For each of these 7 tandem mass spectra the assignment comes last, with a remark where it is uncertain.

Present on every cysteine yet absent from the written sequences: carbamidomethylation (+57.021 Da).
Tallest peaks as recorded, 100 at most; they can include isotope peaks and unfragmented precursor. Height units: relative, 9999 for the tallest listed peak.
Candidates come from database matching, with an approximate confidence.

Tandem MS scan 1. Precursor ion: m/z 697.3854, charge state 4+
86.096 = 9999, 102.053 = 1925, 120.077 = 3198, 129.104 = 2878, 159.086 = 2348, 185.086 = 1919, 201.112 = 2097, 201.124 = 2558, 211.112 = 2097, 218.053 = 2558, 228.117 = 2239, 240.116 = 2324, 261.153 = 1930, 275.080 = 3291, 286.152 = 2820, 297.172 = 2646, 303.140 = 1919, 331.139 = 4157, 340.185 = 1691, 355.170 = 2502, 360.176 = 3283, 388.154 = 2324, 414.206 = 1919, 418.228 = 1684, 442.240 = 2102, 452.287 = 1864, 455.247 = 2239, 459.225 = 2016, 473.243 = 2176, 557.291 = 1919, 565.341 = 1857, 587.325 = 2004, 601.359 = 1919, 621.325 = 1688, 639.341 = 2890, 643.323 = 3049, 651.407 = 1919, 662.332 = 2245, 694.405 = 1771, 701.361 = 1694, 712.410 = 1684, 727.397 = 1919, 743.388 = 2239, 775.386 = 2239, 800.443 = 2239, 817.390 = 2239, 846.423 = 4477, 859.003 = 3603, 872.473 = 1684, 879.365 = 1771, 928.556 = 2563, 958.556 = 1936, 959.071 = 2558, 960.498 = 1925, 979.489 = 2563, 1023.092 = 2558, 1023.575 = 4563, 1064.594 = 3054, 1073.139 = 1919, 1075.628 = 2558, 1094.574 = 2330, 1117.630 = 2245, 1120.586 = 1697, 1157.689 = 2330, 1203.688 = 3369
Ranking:
* AAIGCGIVESILNWVKFKAQVQLNK (confidence 90%)
Explained intensity: 21%
Bond coverage: 8 of 24
Peak annotations: 261.15 y2; 601.36 y5; 928.56 y8; 1075.63 y9; 958.56 y16++; 1023.09 y17++; 1157.69 y20++; 643.32 b7; 129.10 y1-H2O; 712.41 y6-NH3; 86.10 imm L/I

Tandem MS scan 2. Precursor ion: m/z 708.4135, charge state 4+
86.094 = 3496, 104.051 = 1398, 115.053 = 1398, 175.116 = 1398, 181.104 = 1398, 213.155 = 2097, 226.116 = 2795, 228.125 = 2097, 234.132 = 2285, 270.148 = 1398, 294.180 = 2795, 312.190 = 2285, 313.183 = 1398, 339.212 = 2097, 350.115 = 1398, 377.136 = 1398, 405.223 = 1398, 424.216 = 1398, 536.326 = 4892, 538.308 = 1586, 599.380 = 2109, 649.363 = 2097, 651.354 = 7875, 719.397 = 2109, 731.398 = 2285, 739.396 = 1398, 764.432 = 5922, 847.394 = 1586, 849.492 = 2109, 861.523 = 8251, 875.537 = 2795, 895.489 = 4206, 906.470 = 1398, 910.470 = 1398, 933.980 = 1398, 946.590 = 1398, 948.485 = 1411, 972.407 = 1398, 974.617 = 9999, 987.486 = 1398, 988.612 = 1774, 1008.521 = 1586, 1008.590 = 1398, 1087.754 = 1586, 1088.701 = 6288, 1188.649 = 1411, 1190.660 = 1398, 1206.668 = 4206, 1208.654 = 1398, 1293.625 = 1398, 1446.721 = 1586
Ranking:
* VLLIVHDAILPQLAQPTLMIDFLTR (confidence 90%)
Explained intensity: 43%
Bond coverage: 8 of 24
Peak annotations: 175.12 y1; 536.33 y4; 651.35 y5; 764.43 y6; 895.49 y7; 1206.67 y10; 861.52 b8; 974.62 b9; 1188.65 y10-H2O; 538.31 PQLAQ internal; 86.09 imm L/I; 104.05 imm M

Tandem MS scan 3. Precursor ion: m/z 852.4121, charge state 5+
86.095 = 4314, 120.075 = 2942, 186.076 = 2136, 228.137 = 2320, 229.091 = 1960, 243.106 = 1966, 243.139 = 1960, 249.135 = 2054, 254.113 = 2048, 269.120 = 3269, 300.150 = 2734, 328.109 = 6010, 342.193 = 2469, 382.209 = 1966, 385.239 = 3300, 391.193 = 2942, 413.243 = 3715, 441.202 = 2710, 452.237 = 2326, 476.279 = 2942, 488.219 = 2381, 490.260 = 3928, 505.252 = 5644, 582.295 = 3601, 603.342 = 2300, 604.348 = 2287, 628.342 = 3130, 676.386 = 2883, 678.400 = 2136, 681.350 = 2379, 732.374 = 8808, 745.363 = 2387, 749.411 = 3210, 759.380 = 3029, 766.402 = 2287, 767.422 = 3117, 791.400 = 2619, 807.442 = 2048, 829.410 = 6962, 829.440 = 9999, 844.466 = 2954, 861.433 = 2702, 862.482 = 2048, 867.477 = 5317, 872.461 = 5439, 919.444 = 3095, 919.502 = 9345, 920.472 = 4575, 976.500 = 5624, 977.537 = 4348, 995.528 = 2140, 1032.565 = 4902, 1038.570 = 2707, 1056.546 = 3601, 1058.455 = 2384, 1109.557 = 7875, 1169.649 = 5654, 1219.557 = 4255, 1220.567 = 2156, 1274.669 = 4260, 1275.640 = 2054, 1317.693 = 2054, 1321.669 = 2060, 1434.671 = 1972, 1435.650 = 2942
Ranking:
* ANTLGPTLVQNLPSSVQTVCESWNNINTNEFPNIGSWR (confidence 60%)
Peak annotations: 505.25 y4; 732.37 y6; 829.44 y7; 976.50 y8; 1434.67 y12; 867.48 b9; 488.22 y4-NH3; 269.12 b3-H2O; 382.21 b4-H2O; 977.54 b10-H2O; 86.10 imm L/I

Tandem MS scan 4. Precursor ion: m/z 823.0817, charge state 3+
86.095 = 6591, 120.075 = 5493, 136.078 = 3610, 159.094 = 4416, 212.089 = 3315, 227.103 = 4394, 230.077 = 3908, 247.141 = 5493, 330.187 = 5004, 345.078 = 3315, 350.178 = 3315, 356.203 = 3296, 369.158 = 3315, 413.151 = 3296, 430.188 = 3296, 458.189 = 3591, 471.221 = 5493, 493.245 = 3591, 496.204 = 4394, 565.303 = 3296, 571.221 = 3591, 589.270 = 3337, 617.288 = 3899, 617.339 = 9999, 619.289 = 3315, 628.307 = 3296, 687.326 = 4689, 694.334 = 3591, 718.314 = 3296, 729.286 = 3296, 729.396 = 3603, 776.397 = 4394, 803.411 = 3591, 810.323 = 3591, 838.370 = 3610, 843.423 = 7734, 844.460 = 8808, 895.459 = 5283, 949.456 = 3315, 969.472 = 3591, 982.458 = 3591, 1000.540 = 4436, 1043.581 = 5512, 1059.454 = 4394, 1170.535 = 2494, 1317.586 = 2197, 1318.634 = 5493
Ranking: unknown

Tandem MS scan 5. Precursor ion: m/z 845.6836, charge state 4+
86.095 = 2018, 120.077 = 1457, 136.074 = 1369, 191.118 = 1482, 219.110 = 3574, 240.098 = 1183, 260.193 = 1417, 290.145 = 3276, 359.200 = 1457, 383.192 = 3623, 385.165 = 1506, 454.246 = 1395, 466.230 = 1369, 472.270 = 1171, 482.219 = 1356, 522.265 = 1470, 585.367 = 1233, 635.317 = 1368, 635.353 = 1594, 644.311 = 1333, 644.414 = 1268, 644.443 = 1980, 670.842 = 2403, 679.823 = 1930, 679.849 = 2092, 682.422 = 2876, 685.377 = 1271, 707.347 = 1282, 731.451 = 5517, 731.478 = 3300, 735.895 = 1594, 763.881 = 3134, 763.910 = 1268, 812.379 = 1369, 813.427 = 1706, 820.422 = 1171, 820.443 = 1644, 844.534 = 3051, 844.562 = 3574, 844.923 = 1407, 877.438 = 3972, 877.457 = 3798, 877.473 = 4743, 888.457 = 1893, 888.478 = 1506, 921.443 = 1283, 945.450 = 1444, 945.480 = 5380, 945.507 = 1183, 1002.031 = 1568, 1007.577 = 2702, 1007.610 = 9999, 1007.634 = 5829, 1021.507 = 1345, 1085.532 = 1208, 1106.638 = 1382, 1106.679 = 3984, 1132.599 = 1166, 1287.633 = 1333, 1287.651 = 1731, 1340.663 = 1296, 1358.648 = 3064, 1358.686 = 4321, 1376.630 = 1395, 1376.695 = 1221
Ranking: not identified

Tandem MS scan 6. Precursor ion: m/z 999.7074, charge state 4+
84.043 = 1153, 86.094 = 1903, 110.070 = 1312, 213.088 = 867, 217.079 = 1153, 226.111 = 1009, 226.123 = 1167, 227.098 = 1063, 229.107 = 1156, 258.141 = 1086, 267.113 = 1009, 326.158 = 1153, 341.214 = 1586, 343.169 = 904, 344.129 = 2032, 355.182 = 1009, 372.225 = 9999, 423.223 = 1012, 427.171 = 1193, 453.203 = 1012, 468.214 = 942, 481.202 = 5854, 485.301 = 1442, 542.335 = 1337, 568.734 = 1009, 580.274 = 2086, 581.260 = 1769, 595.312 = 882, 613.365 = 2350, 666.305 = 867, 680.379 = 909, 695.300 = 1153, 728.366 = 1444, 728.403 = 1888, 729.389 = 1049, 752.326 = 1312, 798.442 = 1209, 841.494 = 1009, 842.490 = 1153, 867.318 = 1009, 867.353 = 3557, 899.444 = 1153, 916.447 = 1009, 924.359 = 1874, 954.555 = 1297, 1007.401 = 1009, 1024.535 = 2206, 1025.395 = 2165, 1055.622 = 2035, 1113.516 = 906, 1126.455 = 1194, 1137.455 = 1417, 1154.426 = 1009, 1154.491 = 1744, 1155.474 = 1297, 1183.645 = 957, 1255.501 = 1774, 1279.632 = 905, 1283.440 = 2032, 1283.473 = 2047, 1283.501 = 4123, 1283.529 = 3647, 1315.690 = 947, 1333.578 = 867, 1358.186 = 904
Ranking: unassigned

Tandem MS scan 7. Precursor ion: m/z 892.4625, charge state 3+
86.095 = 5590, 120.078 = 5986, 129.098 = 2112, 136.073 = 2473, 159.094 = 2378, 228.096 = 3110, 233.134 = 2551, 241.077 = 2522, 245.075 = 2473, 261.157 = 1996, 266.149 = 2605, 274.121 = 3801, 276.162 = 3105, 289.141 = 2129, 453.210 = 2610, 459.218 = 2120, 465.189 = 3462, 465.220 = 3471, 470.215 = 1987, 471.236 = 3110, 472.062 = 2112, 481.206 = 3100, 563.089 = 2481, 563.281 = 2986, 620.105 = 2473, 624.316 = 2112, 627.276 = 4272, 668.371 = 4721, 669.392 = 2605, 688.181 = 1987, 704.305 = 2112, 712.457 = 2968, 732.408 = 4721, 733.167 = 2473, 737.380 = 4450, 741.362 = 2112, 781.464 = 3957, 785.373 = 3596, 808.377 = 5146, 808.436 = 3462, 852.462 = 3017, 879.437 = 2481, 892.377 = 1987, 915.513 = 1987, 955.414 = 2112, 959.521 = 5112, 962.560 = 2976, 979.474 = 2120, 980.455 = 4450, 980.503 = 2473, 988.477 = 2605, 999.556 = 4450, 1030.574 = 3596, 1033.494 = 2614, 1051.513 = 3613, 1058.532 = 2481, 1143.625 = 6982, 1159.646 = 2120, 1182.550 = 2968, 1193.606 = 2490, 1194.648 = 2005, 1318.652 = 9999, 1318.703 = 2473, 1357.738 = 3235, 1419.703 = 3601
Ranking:
* DEELGQLSTISPVLYANINFPNLK (confidence 60%)
Peak annotations: 732.41 y6; 1030.57 y9; 245.08 b2; 785.37 b7

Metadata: Organism: Homo sapiens. Shotgun proteome profiling of a human induced pluripotent stem cell line using a long monolithic silica C18 column without prefractionation. Replicate injections were measured to build a protein database; no experimental comparison is designed. Protease used: trypsin. MS instrument: TripleTOF 5600.